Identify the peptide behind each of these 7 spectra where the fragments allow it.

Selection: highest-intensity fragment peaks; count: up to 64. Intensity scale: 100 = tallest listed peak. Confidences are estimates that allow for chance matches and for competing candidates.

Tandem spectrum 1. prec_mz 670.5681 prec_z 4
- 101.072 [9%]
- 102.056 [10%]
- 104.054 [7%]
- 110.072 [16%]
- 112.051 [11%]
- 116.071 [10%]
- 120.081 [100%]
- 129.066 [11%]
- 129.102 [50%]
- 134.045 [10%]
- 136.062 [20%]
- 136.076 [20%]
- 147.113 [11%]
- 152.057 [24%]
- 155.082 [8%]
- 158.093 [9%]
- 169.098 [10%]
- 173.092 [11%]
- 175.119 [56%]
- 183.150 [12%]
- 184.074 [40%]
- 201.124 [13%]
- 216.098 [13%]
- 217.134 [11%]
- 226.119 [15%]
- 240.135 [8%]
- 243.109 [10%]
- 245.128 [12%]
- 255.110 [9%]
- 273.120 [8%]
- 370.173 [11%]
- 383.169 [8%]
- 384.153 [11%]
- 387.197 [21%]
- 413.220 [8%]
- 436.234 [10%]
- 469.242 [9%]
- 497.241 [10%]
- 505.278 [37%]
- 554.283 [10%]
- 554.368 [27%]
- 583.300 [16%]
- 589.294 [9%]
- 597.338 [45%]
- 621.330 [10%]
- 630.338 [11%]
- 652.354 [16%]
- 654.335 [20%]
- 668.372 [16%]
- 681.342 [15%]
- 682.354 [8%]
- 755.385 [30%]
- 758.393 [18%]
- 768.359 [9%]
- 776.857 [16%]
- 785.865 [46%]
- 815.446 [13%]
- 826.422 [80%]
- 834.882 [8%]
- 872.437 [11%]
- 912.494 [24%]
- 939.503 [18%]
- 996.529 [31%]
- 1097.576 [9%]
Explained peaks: y(1) at 175.119, y(3) at 387.197, y(5) at 597.338, y(6) at 668.372, y(7) at 815.446, y(8) at 912.494, y(9)++ at 505.278, y(1)-NH3 at 158.093, y(2)-NH3 at 273.120, y(3)-NH3 at 370.173, b(5)-H2O at 554.283, b(17)-H3PO4++ at 785.865, int(AGS) at 216.098, int(AGP) at 226.119, int(PPFA) at 413.220, imm(F) at 120.081
Ranked matches:
- RGSRDAGPLS[Phospho]AGSSSSDPPFAPIPDR isolated at M+2 (0.60)
- RGS[Phospho]RDAGPLSAGSSSSDPPFAPIPDR isolated at M+2 (0.10)
- RGSRDAGPLSAGS[Phospho]SSSDPPFAPIPDR isolated at M+2 (0.05)
Positional isomers that this scan does not fully resolve.

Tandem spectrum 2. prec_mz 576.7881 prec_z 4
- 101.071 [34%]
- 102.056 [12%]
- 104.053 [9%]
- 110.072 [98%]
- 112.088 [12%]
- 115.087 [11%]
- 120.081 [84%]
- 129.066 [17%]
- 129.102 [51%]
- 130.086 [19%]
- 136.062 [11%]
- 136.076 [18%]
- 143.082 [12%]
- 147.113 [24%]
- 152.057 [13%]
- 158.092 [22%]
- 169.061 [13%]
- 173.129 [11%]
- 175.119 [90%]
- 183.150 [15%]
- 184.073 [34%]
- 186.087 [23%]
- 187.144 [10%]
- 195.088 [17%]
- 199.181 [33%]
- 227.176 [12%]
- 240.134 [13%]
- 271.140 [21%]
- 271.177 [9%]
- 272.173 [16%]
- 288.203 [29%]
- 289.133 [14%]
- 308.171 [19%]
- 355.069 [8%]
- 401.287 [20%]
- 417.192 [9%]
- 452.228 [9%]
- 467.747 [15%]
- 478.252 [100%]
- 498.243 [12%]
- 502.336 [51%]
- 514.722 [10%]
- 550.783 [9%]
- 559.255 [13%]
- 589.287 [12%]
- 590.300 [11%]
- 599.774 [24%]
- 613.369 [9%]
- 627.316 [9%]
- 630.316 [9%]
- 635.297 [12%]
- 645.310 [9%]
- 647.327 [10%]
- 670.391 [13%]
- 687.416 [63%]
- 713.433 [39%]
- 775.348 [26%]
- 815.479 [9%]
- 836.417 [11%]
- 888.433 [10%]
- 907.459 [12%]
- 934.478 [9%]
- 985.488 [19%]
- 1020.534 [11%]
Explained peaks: y(1) at 175.119, y(2) at 288.203, y(3) at 401.287, y(4) at 502.336, y(6) at 687.416, y(8) at 815.479, b(3) at 308.171, b(5) at 452.228, y(1)-NH3 at 158.092, y(2)-NH3 at 271.177, y(5)-NH3 at 613.369, y(6)-NH3 at 670.391, b(10)-H3PO4 at 934.478, b(10)-H3PO4++ at 467.747, b(12)-H2O++ at 599.774, b(13)-H2O++ at 635.297, int(GAG) at 186.087, imm(Q) at 101.071, imm(H) at 110.072, imm(R-NH3) at 112.088
Ranked matches:
- LGHGSSLRGS[Phospho]PSASNGAGQTLLR isolated at M+1 (0.60)
- LGHGSS[Phospho]LRGSPSASNGAGQTLLR isolated at M+1 (0.20)
Positional isomers that this scan does not fully resolve.

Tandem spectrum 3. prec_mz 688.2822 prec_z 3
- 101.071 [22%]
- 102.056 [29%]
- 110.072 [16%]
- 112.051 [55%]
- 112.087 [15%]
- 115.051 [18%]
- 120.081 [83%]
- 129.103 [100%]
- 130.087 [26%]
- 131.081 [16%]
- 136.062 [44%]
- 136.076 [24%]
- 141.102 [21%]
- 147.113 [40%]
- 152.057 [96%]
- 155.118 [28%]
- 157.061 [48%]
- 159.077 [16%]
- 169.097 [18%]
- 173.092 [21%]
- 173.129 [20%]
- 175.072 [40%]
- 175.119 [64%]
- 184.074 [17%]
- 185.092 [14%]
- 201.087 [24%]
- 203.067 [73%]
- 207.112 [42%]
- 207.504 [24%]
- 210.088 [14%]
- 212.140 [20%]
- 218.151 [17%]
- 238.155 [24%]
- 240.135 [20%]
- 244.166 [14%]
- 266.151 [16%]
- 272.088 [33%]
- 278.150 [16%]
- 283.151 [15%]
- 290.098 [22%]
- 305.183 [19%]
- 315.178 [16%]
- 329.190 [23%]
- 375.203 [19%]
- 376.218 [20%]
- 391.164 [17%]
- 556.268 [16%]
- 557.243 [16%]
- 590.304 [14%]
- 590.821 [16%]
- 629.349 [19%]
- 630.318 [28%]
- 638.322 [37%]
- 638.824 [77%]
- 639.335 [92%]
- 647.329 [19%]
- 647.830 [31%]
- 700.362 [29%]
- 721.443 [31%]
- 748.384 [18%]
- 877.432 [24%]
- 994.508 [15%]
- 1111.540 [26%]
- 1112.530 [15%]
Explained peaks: y(1) at 147.113, y(2) at 218.151, y(3) at 305.183, y(4) at 376.218, y(7) at 748.384, y(8) at 877.432, b(2) at 203.067, b(3) at 290.098, y(1)-H2O at 129.103, y(1)-NH3 at 130.087, b(3)-H2O at 272.088, a(2) at 175.072, imm(E) at 102.056, imm(F) at 120.081
Ranked matches:
- SDSFTS[Phospho]IS[Phospho]SIEDEKASAK isolated at M+1 (0.20)
- SDSFTS[Phospho]ISS[Phospho]IEDEKASAK isolated at M+1 (0.20)
- SDSFT[Phospho]SIS[Phospho]SIEDEKASAK isolated at M+1 (0.10)
- SDSFT[Phospho]S[Phospho]ISSIEDEKASAK isolated at M+1 (0.10)
Positional isomers that this scan does not fully resolve.

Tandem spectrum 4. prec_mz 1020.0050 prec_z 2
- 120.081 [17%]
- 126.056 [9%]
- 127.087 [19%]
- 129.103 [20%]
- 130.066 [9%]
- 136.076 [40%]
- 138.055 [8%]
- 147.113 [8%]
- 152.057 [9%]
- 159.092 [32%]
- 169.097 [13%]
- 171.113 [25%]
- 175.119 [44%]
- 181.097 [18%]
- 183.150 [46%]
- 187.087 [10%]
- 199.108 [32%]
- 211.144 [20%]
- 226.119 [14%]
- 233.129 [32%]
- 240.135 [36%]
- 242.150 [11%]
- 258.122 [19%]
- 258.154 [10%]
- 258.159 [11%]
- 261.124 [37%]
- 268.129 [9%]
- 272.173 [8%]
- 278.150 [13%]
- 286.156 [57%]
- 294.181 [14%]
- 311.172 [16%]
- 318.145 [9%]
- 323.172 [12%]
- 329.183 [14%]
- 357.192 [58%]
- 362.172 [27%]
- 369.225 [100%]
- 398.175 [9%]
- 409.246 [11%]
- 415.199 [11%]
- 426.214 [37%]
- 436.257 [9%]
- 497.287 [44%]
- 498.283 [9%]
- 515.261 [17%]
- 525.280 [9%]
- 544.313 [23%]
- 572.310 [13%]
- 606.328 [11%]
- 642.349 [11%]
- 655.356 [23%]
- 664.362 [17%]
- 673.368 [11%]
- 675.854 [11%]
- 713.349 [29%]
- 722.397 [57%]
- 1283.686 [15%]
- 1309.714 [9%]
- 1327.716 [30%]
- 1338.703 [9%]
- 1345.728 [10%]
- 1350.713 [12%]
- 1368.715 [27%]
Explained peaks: y(1) at 175.119, y(5) at 497.287, y(7) at 722.397, y(13) at 1345.728, y(13)++ at 673.368, b(2) at 286.156, b(3) at 357.192, y(13)-H2O at 1327.716, y(13)-H2O++ at 664.362, b(5)-H3PO4 at 525.280, a(2) at 258.159, int(GPA) at 226.119, int(PPQ) at 323.172, int(PPQL) at 436.257, imm(W) at 159.092
Ranked matches:
- VWAVS[Phospho]APPQLTSPQPGPAR (0.75)

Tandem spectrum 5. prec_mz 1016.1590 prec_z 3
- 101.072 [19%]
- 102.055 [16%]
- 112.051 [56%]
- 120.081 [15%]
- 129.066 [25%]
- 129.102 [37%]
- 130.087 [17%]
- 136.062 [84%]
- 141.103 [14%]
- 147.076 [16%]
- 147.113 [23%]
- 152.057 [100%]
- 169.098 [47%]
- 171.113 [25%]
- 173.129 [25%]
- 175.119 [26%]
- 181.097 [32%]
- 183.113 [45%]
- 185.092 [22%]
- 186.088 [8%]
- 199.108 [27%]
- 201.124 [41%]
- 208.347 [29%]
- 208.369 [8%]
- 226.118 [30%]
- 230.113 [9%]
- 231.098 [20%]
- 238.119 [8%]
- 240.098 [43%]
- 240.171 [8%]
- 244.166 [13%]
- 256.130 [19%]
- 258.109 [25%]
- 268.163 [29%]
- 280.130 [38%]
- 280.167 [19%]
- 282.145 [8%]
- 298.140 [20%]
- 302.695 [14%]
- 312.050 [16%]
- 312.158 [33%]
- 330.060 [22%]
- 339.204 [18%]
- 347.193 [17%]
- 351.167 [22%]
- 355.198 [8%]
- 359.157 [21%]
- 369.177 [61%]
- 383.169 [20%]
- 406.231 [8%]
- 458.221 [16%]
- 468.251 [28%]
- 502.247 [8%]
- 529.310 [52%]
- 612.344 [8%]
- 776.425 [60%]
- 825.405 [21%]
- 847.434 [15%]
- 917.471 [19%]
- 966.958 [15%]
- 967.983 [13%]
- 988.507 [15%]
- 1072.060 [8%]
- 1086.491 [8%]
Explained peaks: y(1) at 147.113, y(4) at 529.310, y(9) at 1086.491, b(2) at 201.124, b(4) at 458.221, y(1)-H2O at 129.102, y(1)-NH3 at 130.087, y(5)-H3PO4 at 612.344, y(9)-H3PO4 at 988.507, b(2)-H2O at 183.113, b(3)-H2O at 312.158, a(2) at 173.129, imm(Q) at 101.072, imm(E) at 102.055
Ranked matches:
- VTEQPTVTTGPETTTTTTLSTSTT[Phospho]PERK isolated at M+1 (0.50)

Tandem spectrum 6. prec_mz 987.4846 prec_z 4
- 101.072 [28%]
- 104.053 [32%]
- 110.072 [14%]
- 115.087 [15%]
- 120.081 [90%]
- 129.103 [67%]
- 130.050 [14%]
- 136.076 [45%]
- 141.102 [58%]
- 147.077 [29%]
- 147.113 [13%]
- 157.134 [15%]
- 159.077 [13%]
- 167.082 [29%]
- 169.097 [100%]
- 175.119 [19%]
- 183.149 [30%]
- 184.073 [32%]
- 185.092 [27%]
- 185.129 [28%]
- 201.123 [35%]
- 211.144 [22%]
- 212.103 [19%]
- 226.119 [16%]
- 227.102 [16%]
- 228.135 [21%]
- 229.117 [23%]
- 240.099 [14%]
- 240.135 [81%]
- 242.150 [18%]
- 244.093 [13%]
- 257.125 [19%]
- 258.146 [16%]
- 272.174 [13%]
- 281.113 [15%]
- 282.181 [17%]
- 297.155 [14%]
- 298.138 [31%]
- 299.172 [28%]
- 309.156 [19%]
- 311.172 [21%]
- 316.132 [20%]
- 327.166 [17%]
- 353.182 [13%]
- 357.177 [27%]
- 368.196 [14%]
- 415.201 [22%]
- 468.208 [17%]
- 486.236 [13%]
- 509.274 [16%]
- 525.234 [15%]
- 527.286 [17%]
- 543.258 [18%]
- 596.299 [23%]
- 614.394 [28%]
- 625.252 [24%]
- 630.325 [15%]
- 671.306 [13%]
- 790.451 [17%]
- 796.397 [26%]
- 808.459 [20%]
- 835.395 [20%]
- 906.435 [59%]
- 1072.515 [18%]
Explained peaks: y(1) at 147.113, y(5) at 614.394, b(5) at 625.252, b(7) at 835.395, b(8) at 906.435, y(1)-H2O at 129.103, y(2)-H2O at 258.146, b(4)-NH3++ at 240.099, b(5)-H3PO4 at 527.286, b(8)-H3PO4 at 808.459, b(10)-H2O at 1072.515, imm(Q) at 101.072, imm(M) at 104.053
Ranked matches:
- KSS[Phospho]LEPLAPSMVQQLQDLQGLSLSSTSSATS[Phospho]PLKEK isolated at M+1 (0.20)
- KS[Phospho]SLEPLAPSMVQQLQDLQGLSLSSTSSATS[Phospho]PLKEK isolated at M+1 (0.10)
- KSS[Phospho]LEPLAPSMVQQLQDLQGLSLSSTSSAT[Phospho]SPLKEK isolated at M+1 (0.05)
Positional isomers that this scan does not fully resolve.

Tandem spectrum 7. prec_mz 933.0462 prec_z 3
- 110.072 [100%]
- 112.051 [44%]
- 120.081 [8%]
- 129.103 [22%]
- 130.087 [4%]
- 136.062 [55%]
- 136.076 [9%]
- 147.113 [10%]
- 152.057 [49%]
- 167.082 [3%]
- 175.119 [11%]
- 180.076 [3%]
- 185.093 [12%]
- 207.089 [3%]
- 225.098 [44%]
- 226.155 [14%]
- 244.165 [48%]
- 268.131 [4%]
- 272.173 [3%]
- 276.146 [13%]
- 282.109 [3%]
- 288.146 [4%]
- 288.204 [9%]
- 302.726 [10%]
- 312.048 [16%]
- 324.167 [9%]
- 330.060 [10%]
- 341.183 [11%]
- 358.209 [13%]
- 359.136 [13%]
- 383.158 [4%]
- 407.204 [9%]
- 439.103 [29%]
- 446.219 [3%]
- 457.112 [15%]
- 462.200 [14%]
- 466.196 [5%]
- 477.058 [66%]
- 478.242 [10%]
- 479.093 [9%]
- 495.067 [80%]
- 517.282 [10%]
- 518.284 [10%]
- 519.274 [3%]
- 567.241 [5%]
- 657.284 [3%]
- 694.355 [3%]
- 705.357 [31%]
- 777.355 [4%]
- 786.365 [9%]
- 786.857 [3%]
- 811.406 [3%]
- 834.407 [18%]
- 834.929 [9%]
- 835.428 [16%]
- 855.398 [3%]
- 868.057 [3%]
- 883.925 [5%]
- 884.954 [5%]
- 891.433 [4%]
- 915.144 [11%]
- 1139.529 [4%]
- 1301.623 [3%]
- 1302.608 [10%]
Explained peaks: y(1) at 147.113, y(2) at 244.165, y(3) at 358.209, y(6) at 705.357, y(7) at 834.407, y(8) at 891.433, y(8)++ at 446.219, b(2) at 225.098, b(3) at 324.167, y(1)-H2O at 129.103, y(1)-NH3 at 130.087, y(2)-H2O at 226.155, y(3)-NH3 at 341.183, b(2)-H2O at 207.089, b(4)-H3PO4 at 407.204, b(5)-H3PO4 at 478.242, b(6)-H3PO4++ at 288.146, int(PSYN) at 462.200, imm(H) at 110.072, imm(Y) at 136.076
Ranked matches:
- HSVT[Phospho]APSRTSNGYDS[Phospho]ANGEPSYNPK isolated at M+1 (0.30)
- HSVTAPSRTSNGY[Phospho]DS[Phospho]ANGEPSYNPK isolated at M+1 (0.10)
- HSVT[Phospho]APSRTSNGY[Phospho]DSANGEPSYNPK isolated at M+1 (0.10)
- HSVTAPS[Phospho]RTSNGYDS[Phospho]ANGEPSYNPK isolated at M+1 (0.05)
Positional isomers that this scan does not fully resolve.

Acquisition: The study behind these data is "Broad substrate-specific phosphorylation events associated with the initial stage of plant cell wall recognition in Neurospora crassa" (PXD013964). The sample originates from Neurospora crassa. Digested with trypsin. Data were collected on Q Exactive.